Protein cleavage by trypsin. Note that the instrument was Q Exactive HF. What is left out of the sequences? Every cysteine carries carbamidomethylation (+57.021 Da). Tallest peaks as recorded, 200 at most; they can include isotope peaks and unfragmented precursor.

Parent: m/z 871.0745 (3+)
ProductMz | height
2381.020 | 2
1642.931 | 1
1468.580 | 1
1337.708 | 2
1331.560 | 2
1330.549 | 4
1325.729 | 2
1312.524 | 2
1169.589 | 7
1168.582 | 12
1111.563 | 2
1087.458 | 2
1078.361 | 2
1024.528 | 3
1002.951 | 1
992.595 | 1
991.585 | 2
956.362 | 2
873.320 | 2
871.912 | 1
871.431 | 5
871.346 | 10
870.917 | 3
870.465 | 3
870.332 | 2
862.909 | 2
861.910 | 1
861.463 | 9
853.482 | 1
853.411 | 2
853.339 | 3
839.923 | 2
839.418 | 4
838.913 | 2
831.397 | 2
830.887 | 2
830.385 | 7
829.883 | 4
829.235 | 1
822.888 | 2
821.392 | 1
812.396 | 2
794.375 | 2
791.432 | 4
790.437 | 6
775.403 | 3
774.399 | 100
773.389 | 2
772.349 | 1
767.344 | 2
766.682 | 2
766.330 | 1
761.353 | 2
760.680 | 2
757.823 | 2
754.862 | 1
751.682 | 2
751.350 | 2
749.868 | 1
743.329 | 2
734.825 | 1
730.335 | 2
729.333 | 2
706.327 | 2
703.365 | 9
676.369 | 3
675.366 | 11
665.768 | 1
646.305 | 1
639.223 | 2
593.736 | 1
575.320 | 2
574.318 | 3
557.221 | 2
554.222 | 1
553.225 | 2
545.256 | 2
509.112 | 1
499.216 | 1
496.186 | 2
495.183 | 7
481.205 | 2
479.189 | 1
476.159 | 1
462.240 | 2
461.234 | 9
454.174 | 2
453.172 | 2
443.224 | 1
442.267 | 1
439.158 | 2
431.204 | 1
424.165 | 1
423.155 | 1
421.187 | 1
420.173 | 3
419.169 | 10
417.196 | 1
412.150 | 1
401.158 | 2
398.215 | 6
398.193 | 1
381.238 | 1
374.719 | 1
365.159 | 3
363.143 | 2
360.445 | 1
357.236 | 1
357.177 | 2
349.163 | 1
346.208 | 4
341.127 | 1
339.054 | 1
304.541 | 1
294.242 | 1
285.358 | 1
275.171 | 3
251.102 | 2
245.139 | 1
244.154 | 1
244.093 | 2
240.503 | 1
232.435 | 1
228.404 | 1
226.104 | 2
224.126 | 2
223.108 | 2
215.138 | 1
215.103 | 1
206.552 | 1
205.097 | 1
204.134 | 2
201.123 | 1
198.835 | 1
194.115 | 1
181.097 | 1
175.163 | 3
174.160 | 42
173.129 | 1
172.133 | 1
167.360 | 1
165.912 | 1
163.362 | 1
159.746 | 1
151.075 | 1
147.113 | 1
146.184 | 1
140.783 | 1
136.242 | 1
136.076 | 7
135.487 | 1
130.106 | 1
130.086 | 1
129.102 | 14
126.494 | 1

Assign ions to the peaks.
y1 = 147.113 | y2 = 204.134 | y3 = 275.171 | y4 = 346.208 | y5 = 461.234 | y6 = 574.318 | y7 = 675.366 | y9 = 861.463 | y10 = 1024.528 | y11 = 1111.563 | y12 = 1168.582 | b2 = 251.102 | b4 = 423.155 | b6 = 639.223 | b8 = 873.320 | b10 = 1087.458 | b12 = 1330.549 | y1-18 = 129.102 | y1-17 = 130.086 | b9-18 = 956.362 | b12-18 = 1312.524 | a2 = 223.108 | int. LDQ = 357.177 | int. STLD = 417.196 | imm. Y = 136.076 | y1-18 iso1 = 130.106 | y5 iso1 = 462.240 | y6 iso1 = 575.320 | y7 iso1 = 676.369 | y12 iso1 = 1169.589 | b12 iso1 = 1331.560

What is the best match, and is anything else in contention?
YSGDTDFSTLDQIGSYSVTIN(+0.98)AAGK (confidence 0.99)

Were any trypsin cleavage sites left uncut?
Zero.

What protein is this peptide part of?
N-acetylmuramoyl-L-alanine amidase (LPJSA22_01565, A0A1E3KU41, Lactiplantibacillus plantarum), residues 358 to 382 (other genes whose proteins hold it: 2).

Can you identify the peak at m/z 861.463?
m/z 861.463 represents y9, namely the last 9 residues (SVTINAAGK), charge 1+.

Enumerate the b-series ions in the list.
b2, b4, b6, b8, b10 and b12.